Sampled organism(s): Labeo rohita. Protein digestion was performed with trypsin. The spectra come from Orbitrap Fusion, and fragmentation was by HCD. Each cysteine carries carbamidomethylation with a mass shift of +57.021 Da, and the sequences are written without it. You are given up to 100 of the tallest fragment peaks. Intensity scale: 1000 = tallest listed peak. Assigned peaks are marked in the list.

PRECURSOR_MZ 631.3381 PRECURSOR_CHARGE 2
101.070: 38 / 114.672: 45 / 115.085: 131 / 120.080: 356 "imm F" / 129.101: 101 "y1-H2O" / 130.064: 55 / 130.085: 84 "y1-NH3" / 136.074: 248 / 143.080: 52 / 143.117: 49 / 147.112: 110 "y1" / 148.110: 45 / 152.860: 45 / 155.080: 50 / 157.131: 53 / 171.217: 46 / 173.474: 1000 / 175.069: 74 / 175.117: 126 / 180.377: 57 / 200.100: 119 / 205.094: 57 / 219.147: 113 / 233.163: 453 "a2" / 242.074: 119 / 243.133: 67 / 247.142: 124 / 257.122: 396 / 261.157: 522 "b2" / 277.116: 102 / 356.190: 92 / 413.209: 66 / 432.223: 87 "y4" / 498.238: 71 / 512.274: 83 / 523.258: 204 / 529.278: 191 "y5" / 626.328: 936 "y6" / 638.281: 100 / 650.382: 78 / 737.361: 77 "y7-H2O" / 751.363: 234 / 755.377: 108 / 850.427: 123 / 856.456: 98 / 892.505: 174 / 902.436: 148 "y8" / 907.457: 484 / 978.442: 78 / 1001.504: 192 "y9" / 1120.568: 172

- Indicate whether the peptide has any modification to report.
  No, nothing to report.

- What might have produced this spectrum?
  IFVFEPPPGMK, probability 99%

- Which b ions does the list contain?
  b2.